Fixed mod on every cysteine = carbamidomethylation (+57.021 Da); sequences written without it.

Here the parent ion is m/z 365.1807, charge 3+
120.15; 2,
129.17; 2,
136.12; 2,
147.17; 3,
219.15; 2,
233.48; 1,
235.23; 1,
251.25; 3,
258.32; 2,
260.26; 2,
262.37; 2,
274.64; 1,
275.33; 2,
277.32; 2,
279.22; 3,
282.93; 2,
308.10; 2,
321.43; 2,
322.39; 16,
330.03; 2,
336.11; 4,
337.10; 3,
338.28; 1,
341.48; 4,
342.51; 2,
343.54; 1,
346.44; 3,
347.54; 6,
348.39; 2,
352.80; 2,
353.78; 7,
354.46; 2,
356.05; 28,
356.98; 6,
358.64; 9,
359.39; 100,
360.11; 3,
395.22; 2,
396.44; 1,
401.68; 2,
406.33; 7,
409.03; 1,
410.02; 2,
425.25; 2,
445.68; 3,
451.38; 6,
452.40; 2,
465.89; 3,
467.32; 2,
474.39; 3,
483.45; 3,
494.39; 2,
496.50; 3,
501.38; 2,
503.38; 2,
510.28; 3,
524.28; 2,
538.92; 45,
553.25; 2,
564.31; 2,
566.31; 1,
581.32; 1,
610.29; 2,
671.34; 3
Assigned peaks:
147.17,y1
406.33,y3
483.45,y8²⁺
322.39,y8³⁺
359.39,precursor-H2O³⁺
What it could be:
1. QFHAGFMQK (confident)
Chemical formula: C50H72N14O12S | Neutral mass: 1092.520 Da

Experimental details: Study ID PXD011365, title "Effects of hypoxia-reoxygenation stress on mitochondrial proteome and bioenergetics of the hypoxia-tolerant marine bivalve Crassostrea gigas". Sample origin: Magallana gigas. The sample: material: gill mitochondria; extract: phosphoprotein-enriched mitochondrial proteins. Digest: trypsin. MS2 resolution: low (0.5 m/z tolerance).